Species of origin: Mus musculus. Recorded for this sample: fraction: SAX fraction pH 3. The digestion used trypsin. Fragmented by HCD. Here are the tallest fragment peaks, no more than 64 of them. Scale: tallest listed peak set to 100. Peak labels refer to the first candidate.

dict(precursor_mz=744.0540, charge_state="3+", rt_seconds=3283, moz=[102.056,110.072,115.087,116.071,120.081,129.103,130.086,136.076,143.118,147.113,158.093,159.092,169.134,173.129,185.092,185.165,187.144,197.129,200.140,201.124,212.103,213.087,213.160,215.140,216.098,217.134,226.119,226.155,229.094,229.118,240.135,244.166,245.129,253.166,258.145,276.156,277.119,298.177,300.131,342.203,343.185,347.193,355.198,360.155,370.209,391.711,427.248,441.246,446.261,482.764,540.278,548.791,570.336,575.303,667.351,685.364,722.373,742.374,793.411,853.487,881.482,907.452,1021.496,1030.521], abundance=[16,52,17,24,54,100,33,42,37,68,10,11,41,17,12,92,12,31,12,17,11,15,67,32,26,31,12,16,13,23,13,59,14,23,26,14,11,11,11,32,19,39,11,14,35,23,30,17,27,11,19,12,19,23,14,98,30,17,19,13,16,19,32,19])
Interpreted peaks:
- y(1) +K, 147.113
- y(2) +E, 276.156
- y(3) +A, 347.193
- y(4) +V, 446.261
- y(5) +E, 575.303
- y(6) +F, 722.373
- y(7) +A, 793.411
- y(8) +N, 907.452
- y(9) +N, 1021.496
- y(18)^2+, 1030.521
- b(4), 570.336
- b(5) +D, 685.364
- b(5)^2+, 343.185
- b(6)^2+ +P, 391.711
- b(7) +V, 881.482
- b(7)^2+, 441.246
- b(9)^2+ +TN, 548.791
- y(1)-18, 129.103
- y(1)-17, 130.086
- y(2)-18, 258.145
- b(5)-18, 667.351
- b(8)-18^2+, 482.764
- b(9)-17^2+, 540.278
- a(1), 143.118
- a(7), 853.487
- int. PVT, 298.177
- int. NNA, 300.131
- immonium E, 102.056
- immonium F, 120.081
Leading candidate: (cam)-LRKDDPVTNLNNAFEVAEK
Assignment confidence: 65%
Not ruled out: LRK(cam)DDPVTNLNNAFEVAEK [15%]; LRKD(cam)DPVTNLNNAFEVAEK [5%]; anything else [15%]
Localization is not certain.
Source protein: Alpha-actinin-4 (Actn4, P57780)
Position in protein: 216-234
Taxon: Mus musculus
Neutral mass: 2229.140 Da